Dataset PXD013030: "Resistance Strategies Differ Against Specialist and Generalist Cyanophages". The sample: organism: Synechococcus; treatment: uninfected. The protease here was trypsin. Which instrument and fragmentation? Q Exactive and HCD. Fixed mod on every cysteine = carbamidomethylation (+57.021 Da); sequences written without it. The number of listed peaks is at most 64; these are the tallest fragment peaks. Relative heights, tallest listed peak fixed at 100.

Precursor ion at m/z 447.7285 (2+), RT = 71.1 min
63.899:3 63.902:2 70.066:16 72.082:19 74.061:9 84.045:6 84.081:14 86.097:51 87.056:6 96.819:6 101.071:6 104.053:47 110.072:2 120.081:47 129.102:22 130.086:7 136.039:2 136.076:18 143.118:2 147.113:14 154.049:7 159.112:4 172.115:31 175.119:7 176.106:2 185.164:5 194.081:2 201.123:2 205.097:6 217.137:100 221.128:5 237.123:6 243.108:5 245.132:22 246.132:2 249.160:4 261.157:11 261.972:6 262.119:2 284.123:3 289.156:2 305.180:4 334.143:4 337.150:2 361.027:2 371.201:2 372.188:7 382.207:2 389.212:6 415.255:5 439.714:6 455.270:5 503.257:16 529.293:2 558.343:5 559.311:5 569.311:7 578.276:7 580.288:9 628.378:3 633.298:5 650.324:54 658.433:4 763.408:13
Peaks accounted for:
Q-NH3 immonium: 84.045
K-NH3 immonium: 84.081
L/I immonium: 86.097
N immonium: 87.056
Q immonium: 101.071
M immonium: 104.053
F immonium: 120.081
y1-H2O: 129.102
y1-NH3: 130.086
y1: 147.113
a2: 217.137
internal NQ: 243.108
b2: 245.132
y2: 261.157
internal FN: 262.119
y3-H2O: 371.201
y3-NH3: 372.188
y6^2+: 382.207
y3: 389.212
y4: 503.257
y5-NH3: 633.298
y5: 650.324
y6: 763.408
Candidate: MLFNQNK - 99%
Mods: none; Chemical formula: C39H63N11O11S; Cleavages seen: 6 of 6; Neutral mass: 893.442 Da; Order taken from the database: none